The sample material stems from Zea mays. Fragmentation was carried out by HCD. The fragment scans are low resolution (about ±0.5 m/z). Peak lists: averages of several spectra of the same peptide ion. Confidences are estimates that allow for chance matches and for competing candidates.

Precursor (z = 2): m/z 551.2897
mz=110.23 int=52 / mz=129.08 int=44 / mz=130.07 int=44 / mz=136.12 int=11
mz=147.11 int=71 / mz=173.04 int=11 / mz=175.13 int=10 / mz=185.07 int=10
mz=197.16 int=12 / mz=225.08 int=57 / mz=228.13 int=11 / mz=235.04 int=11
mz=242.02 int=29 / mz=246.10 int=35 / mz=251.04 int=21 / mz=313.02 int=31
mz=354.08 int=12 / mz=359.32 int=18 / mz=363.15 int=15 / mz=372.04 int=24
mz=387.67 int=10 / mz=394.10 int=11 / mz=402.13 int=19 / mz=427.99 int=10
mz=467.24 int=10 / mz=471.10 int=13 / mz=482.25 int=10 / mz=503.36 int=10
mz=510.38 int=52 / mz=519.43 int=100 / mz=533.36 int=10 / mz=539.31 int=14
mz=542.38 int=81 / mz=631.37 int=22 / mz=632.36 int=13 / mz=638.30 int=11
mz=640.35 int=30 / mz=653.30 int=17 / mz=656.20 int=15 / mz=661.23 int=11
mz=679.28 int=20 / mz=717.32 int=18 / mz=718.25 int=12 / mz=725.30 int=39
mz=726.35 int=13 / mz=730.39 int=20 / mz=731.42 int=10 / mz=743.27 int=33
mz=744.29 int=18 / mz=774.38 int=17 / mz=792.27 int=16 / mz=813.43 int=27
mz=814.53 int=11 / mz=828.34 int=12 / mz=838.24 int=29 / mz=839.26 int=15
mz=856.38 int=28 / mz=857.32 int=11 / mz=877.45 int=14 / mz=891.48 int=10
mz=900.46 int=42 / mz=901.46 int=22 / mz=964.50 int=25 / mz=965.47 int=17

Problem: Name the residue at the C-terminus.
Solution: Lysine [K].

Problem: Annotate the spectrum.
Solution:
m/z 147.11: y1
m/z 246.10: y2
m/z 359.32: y3
m/z 503.36: y5
m/z 631.37: y7
m/z 730.39: y8
m/z 877.45: y9
m/z 964.50: y10
m/z 225.08: b2
m/z 372.04: b3
m/z 471.10: b4
m/z 656.20: b7
m/z 743.27: b8
m/z 856.38: b9
m/z 129.08: y1-18
m/z 228.13: y2-18
m/z 354.08: b3-18
m/z 638.30: b7-18
m/z 725.30: b8-18
m/z 197.16: a2
m/z 828.34: a9
m/z 542.38: precursor-18(2+)
m/z 726.35: b8-18 13C
m/z 731.42: y8 13C
m/z 744.29: b8 13C
m/z 857.32: b9 13C
m/z 965.47: y10 13C

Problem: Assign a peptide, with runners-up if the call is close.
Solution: HSM[+15.9949]VGAGSLVK - very high, 99%

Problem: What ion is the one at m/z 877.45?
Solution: That peak, m/z 877.45, is y9: the last 9 residues (MVGAGSLVK), charge 1+.

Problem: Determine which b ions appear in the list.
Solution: b2, b3, b4, b7, b8 and b9.

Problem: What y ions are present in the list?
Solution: y1, y2, y3, y5, y7, y8, y9 and y10.